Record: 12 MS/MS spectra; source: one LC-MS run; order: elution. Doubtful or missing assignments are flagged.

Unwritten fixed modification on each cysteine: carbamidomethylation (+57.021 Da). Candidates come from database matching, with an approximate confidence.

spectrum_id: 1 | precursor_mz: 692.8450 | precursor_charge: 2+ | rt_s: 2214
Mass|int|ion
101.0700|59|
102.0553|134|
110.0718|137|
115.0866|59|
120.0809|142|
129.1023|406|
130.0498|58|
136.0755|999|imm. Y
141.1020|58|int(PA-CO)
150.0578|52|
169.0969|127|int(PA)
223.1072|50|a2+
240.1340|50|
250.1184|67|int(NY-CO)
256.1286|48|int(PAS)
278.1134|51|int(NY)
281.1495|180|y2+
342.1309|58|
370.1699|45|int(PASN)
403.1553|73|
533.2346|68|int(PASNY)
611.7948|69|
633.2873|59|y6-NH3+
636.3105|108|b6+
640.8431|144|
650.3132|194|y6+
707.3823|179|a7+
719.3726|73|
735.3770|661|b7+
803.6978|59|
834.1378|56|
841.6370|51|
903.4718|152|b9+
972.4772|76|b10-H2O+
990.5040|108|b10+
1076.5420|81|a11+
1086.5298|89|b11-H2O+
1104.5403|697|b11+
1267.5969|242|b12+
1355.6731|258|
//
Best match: YSAARSVPASNYV [0.95]
PTMs: none
Molecular formula: C61H93N17O20

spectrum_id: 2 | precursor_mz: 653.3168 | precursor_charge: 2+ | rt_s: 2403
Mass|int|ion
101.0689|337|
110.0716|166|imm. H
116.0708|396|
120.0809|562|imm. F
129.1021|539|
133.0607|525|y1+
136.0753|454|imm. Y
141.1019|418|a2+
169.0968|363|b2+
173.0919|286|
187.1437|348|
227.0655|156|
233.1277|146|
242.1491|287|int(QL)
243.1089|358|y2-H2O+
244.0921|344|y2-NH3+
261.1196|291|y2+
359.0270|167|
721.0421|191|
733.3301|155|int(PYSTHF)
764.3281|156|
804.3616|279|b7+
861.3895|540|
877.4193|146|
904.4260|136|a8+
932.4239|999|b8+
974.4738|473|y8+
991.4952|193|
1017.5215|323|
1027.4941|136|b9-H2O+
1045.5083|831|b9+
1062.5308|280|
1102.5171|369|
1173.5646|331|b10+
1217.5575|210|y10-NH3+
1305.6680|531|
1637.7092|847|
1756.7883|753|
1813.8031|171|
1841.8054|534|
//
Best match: APYSTHFQLQN [0.98]
PTMs: none
Molecular formula: C59H84N16O18

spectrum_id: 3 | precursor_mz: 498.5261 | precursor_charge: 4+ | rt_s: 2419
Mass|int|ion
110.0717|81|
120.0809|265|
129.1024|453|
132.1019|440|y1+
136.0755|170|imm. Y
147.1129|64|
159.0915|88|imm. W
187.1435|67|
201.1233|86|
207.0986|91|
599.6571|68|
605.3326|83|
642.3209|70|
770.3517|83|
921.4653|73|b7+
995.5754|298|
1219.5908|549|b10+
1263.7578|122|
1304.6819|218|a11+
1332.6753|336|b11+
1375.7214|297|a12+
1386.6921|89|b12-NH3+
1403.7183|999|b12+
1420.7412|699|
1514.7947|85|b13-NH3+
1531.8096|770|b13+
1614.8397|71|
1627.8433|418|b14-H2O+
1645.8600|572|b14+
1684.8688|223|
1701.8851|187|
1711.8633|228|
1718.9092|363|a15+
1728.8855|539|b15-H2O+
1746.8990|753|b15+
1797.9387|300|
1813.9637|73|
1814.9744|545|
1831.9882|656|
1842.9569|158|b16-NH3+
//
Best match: WRYTGTRPSNLAKNTIL [0.90]
PTMs: none
Molecular formula: C89H143N27O25

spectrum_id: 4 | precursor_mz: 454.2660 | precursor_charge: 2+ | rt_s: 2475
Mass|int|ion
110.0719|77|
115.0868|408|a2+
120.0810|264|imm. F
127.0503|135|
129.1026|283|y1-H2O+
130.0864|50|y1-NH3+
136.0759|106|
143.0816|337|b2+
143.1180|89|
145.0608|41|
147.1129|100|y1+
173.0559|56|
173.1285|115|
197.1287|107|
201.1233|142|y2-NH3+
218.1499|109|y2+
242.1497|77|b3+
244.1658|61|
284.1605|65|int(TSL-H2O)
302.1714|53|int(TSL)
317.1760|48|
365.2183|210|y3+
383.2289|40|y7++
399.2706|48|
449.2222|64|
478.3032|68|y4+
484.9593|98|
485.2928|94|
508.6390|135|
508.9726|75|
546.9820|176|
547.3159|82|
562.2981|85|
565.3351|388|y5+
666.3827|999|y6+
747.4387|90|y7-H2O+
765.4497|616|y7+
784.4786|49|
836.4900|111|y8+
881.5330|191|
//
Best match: AAVTSLFAK [0.99]
PTMs: none
Molecular formula: C42H70N10O12

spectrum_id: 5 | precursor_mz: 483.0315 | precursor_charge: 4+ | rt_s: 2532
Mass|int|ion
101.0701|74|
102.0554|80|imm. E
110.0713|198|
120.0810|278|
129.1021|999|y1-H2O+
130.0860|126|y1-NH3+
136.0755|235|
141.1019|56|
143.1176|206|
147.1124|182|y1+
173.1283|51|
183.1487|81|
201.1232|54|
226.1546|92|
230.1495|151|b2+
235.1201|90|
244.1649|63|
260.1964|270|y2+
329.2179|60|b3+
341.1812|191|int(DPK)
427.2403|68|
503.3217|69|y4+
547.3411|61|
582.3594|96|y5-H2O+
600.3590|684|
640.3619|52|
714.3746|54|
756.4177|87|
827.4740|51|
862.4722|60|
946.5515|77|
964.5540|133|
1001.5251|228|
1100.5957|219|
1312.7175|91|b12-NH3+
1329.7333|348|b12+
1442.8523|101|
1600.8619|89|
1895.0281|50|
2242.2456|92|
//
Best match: TKVSSLIERISDPKDLK [0.90]
PTMs: none
Molecular formula: C84H149N23O28

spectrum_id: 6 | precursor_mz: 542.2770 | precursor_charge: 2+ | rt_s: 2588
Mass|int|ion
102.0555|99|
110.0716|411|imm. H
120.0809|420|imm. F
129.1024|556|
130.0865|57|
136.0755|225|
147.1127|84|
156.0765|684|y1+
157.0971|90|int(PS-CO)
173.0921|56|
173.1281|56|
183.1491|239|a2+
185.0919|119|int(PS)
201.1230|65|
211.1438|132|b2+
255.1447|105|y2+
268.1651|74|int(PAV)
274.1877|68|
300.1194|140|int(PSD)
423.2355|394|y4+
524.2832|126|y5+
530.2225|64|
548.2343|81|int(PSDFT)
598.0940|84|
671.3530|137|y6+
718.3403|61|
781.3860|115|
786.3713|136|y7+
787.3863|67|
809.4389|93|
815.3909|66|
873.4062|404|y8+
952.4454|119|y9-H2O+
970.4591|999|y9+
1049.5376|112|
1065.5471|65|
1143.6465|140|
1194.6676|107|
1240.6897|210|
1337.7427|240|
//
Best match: LPSDFTPAVH [0.99]
PTMs: none
Molecular formula: C50H74N12O15

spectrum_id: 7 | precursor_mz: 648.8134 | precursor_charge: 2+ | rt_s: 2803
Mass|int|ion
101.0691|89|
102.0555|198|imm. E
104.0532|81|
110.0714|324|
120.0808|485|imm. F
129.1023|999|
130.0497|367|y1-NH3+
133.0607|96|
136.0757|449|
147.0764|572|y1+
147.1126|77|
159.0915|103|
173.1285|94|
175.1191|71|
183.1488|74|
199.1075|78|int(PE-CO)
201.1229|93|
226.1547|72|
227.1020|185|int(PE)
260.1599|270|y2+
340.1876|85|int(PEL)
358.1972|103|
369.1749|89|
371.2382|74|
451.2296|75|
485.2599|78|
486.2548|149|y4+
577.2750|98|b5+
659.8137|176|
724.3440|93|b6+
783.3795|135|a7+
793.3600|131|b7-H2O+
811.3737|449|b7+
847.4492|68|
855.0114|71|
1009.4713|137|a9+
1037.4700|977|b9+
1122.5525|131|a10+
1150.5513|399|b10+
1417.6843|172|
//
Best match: RFGSEFSPELQ [0.95]
PTMs: none
Molecular formula: C58H85N15O19

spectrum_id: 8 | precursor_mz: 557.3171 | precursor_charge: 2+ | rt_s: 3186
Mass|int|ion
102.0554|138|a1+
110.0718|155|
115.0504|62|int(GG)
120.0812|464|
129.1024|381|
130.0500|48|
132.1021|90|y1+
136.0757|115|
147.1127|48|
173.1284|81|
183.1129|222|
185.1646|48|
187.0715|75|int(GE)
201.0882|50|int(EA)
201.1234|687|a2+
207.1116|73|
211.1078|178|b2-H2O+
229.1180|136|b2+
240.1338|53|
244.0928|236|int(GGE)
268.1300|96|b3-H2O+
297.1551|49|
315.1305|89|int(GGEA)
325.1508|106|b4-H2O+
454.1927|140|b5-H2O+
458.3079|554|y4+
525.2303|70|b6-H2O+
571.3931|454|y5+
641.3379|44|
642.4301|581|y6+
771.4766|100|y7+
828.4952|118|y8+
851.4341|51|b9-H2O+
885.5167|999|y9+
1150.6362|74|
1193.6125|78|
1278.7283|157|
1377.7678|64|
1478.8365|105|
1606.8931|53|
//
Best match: EVGGEALGRLL [0.99]
PTMs: none
Molecular formula: C48H84N14O16

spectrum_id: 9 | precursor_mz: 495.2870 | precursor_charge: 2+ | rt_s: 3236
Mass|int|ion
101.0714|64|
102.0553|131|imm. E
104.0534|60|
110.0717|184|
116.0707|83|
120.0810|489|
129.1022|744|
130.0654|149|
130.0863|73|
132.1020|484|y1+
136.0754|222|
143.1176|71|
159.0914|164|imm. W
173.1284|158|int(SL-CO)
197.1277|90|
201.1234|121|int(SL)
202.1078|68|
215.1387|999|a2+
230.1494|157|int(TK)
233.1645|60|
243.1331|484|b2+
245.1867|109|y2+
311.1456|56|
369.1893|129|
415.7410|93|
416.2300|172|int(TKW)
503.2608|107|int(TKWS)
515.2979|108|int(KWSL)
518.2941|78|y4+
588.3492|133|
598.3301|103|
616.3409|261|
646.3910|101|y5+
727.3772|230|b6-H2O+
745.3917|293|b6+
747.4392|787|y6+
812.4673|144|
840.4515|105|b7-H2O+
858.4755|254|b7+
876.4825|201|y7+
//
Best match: LETKWSLL [0.98]
PTMs: none
Molecular formula: C47H76N10O13

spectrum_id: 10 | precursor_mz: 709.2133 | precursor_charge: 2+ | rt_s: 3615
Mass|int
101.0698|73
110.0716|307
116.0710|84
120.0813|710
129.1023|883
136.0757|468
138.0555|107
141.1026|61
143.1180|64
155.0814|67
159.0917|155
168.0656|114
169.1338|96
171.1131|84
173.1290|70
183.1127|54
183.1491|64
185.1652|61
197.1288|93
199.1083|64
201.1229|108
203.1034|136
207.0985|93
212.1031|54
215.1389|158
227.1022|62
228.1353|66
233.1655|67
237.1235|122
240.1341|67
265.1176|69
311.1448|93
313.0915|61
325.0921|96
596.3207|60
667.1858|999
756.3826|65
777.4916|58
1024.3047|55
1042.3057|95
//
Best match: unassigned

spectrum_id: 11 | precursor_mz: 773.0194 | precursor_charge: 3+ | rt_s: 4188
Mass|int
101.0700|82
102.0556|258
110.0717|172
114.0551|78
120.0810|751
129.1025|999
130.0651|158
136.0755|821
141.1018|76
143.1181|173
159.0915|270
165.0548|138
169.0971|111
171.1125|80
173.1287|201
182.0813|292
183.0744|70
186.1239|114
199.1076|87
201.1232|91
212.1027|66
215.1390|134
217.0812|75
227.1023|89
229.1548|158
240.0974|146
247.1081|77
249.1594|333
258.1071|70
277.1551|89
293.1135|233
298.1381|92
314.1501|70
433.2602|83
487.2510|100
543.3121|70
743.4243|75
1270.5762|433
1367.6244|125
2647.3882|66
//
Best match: no confident match

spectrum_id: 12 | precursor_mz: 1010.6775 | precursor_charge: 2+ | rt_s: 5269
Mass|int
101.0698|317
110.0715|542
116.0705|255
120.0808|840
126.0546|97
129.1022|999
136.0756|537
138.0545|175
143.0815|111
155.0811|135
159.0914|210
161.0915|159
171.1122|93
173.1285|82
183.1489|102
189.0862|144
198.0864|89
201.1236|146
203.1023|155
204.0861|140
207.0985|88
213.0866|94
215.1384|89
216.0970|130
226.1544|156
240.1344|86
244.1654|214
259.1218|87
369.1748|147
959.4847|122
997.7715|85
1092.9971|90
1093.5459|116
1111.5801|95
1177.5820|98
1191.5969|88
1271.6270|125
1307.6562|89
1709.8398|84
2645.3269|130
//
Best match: unidentified

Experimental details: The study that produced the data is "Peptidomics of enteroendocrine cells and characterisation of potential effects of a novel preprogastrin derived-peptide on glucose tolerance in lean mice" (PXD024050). The material is from Mus musculus. Undigested sample; no protease applied. Note that the instrument was Q Exactive.